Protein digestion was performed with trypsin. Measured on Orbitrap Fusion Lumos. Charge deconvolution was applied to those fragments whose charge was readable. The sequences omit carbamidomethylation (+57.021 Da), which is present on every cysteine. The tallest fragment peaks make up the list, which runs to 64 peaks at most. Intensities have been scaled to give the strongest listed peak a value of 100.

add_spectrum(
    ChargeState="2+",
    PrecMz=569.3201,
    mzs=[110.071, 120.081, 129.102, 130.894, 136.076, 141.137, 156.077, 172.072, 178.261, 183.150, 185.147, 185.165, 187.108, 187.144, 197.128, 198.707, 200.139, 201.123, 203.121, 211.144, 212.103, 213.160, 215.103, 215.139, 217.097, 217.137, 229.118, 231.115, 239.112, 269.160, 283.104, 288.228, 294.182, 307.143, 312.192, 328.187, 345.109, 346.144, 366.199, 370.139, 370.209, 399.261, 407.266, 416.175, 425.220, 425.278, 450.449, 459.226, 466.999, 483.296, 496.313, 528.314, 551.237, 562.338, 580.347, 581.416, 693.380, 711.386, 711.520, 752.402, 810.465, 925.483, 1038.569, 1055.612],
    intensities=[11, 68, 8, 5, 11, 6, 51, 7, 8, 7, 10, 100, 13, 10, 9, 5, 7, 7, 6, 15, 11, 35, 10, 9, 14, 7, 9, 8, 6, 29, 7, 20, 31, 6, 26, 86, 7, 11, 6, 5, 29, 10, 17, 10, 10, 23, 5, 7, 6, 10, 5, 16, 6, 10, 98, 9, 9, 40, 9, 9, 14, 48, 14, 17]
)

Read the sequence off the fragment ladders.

Taking the precursor at m/z 569.3201 with its charge of 2+, we get a neutral mass of 1136.626 Da.

y series, read from the C-terminus, beginning at water plus a proton (19.018):
y1 156.077: +137.059 = H
y2 269.160: +113.083 = L/I
y3 370.209: +101.049 = T
y4 483.296: +113.087 = L/I
y5 580.347: +97.051 = P
y6 711.386: +131.039 = M
y8 925.483: +214.097 = a gap consistent with D + V
y9 1038.569: +113.086 = L/I
From the last y ion to the intact peptide (MH+): 99.06 = V

Take a proton (1.007) as the start and read the b series from the N-terminus:
b2 213.160: +212.153 = a gap consistent with L/I + V
b3 328.187: +115.027 = D

Between the cleavages of b 328.187 and y 711.386, by the precursor mass: 99.07 = V

The matched peptide reads VLDVMPLTLH and has a calculated mass of 1136.626 Da. Note that the steps do not separate L from I.

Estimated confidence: 99%
Explained peaks:
185.165  a2
580.347  y5
328.187  b3
156.077  y1
925.483  y8
711.386  y6
213.160  b2
294.182  int(PLT-H2O)
269.160  y2
370.209  y3
312.192  int(PLT)
425.278  int(PLTL)
211.144  int(PL)
1038.569  y9
187.108  int(DV-CO)
110.071  H immonium
346.144  int(DVM)
562.338  y5-H2O
215.103  int(DV)
483.296  y4
187.144  int(LT-CO)
229.118  int(LD)
197.128  int(LT-H2O)
693.380  y6-H2O
215.139  int(LT)
231.115  int(VM)
183.150  int(PL-CO)
201.123  int(LD-CO)
459.226  int(LDVM)
203.121  int(VM-CO)